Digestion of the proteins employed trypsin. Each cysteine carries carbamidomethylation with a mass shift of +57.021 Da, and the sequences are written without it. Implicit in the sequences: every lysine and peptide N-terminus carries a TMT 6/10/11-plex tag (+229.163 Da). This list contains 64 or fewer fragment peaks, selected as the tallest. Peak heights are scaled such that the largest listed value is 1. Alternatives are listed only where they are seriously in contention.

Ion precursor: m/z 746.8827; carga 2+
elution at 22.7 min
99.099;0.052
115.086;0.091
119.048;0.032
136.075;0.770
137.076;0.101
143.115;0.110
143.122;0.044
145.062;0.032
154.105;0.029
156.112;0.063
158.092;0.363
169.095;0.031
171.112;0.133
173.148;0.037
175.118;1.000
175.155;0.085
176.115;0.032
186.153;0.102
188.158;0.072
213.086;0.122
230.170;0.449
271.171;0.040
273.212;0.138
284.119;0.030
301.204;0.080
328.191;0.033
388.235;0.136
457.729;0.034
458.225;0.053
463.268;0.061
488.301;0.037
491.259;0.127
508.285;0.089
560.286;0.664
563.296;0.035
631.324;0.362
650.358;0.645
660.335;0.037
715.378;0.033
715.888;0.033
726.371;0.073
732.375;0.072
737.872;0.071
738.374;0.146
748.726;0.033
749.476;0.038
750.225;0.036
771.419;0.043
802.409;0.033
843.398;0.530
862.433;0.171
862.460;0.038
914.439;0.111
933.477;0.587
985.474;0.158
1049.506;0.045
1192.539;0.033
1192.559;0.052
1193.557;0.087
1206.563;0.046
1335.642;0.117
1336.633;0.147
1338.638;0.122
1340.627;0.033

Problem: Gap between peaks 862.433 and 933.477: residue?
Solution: The distance between the peaks is 71.044, which fits the residue mass of alanine (A), 71.037.

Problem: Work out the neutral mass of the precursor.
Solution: 1491.751 Da, i.e. (m/z − 1.00728) × 2.

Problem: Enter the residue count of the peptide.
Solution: Length: 13 residues.

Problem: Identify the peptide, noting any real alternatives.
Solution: ASGDAPDAAYGLR (high, 99%)

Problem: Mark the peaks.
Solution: immonium Y at 136.075; y1-17 at 158.092; int. AP at 169.095; int. GL at 171.112; y1 at 175.118; int. PD at 213.086; tag ion at 230.170; a1 at 273.212; b1 at 301.204; b2 at 388.235; y4-17 at 491.259; y4 at 508.285; b4 at 560.286; b5 at 631.324; y6 at 650.358; p-18^2 at 737.872; p-17^2 at 738.374; b7 at 843.398; y8 at 862.433; b8 at 914.439; y9 at 933.477; b9 at 985.474; y12 at 1192.559

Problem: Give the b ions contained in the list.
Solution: b1, b2, b4, b5, b7, b8 and b9.

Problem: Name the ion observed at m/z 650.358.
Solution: m/z 650.358, ion y6, the last 6 residues (AAYGLR), charge 1+.

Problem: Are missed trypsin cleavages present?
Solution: No, none.